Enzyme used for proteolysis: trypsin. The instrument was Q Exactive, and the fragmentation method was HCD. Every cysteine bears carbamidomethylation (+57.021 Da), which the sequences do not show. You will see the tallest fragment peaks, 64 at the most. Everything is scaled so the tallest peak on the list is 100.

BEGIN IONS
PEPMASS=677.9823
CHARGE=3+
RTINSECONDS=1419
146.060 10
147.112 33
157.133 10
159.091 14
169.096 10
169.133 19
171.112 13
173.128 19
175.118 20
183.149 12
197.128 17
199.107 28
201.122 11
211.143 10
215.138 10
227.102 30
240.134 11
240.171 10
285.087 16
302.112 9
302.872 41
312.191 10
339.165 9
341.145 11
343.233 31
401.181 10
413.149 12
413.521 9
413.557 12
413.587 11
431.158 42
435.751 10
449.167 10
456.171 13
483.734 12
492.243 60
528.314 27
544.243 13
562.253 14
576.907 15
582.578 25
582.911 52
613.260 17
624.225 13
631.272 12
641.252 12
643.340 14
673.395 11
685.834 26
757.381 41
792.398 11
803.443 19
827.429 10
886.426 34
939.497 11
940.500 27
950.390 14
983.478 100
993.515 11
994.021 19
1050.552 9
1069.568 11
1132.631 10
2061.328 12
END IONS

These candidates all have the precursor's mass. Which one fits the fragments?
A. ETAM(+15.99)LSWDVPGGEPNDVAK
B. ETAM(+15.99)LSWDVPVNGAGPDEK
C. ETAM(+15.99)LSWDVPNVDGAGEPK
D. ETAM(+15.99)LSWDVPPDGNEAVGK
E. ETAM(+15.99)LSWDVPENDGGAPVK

Candidate E. The b and y ions that match come to 9 for A, 8 for B, 8 for C, 8 for D and 11 for E.

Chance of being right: 99%
Interpreted peaks:
- y10, 983.478
- y10^2, 492.243
- b4-H2O, 431.158
- y8, 757.381
- y9, 886.426
- y1, 147.112
- y3, 343.233
- y6, 528.314
- b5, 562.253
- Imm-W, 159.091
- y7, 643.340
- b8, 950.390
- internal-PEND, 456.171
- b5-H2O, 544.243
- y10-NH3^2, 483.734
- b6-H2O, 631.272
- internal-PEN, 341.145
- b4, 449.167
- internal-WDV, 401.181